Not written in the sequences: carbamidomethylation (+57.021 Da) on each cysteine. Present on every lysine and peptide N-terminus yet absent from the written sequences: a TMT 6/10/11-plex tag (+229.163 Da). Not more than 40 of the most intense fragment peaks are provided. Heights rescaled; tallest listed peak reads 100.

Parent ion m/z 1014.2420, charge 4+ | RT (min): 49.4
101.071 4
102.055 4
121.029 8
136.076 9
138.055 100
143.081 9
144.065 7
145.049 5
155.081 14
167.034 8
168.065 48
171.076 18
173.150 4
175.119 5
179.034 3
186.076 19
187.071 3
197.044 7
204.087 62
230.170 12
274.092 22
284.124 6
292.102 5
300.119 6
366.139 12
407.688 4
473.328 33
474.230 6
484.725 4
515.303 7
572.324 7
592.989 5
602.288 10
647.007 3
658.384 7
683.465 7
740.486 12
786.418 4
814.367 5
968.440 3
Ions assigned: none
Putative peptide: unassigned

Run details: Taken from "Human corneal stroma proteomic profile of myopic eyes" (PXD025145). Sample: Homo sapiens. Sample conditions: run type: fraction series; material: corneal stroma tissue (surgical lenticule); clinical group: myopia; tmt channels: low myopia (3 pools) and high myopia (3 pools); fraction: fraction 11. The peptides result from digestion with trypsin. Instrument: Q Exactive (fragmentation by HCD).